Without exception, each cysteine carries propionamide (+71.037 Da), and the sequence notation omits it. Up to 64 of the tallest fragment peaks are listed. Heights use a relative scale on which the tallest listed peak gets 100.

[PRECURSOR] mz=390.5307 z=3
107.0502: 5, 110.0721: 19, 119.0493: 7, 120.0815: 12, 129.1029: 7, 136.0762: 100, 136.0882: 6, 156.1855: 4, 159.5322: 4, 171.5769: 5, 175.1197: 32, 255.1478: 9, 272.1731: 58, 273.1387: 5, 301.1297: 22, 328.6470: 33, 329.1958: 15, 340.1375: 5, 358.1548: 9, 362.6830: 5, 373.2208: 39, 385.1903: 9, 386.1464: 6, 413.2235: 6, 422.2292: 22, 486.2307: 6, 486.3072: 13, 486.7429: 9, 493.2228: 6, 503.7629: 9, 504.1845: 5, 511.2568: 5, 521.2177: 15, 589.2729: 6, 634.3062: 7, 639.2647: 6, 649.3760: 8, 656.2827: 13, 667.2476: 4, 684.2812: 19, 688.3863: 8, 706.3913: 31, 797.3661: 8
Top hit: YFH(+15.99)GYLTPR
Estimated probability: 0.40
Could also be: another sequence or form (confidence 0.60)
Precursor neutral mass: 1168.570 Da
Matched peaks: {"110.0721": "H immonium", "120.0815": "F immonium", "136.0762": "Y immonium", "175.1197": "y1", "255.1478": "y2-17", "272.1731": "y2", "273.1387": "int FH(+15.99)-28", "301.1297": "int FH(+15.99)", "358.1548": "int FH(+15.99)G", "373.2208": "y3", "486.3072": "y4", "493.2228": "a4", "503.7629": "y8^2", "521.2177": "b4", "649.3760": "y5", "656.2827": "a5", "684.2812": "b5", "688.3863": "y6-18", "706.3913": "y6", "797.3661": "b6"}

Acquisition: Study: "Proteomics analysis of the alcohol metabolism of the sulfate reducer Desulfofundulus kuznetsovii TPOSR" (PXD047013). Derived from Desulfofundulus sp. TPOSR. Conditions of this sample: strain: TPOSR (DSM 110707); genome: GCF_011393055.1; material: cells; treatment: lactate (20 mM) as electron donor; time: mid-exponential phase. Proteins were cut into peptides with trypsin. Instrument: Orbitrap Exploris 480 (fragmentation by HCD).